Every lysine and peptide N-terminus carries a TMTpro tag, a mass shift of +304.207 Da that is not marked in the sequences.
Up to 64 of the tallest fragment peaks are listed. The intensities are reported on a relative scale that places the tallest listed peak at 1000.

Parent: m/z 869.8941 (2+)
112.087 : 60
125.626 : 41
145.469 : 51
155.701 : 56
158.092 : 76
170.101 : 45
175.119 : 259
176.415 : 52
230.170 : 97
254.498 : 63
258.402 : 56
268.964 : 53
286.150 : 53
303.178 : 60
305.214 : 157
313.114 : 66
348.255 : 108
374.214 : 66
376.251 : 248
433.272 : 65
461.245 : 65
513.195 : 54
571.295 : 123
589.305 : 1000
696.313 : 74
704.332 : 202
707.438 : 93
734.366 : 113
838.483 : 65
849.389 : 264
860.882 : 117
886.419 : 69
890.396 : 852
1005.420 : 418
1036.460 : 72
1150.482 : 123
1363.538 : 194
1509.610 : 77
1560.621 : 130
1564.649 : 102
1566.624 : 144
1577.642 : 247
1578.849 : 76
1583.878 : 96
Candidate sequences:
* AGGEDDGEDQSAGAR | 99%
PTMs: only the fixed ones | Precursor neutral mass: 1737.774 Da | Residues the ladder does not order: G3-D5, G7-E8, G13-A14
Fragment ions:
175.119  y1
303.178  y3
374.214  y4
461.245  y5
589.305  y6
704.332  y7
890.396  y9
1005.420  y10
1363.538  y14
376.251  b1
433.272  b2
734.366  b5
849.389  b6
1150.482  b9
158.092  y1-NH3
286.150  y3-NH3
571.295  y6-H2O
348.255  a1
860.882  precursor-H2O²⁺
112.087  imm. R-NH3
305.214  tag ion

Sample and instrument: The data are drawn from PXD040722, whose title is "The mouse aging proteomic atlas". Derived from Mus musculus. Conditions of this sample: strain: C57BL/6J; genotype: wild type; mixed in run: ages 6, 15, 24 and 30 months. The protein sample was treated with trypsin for digestion. Acquired on Orbitrap Fusion Lumos.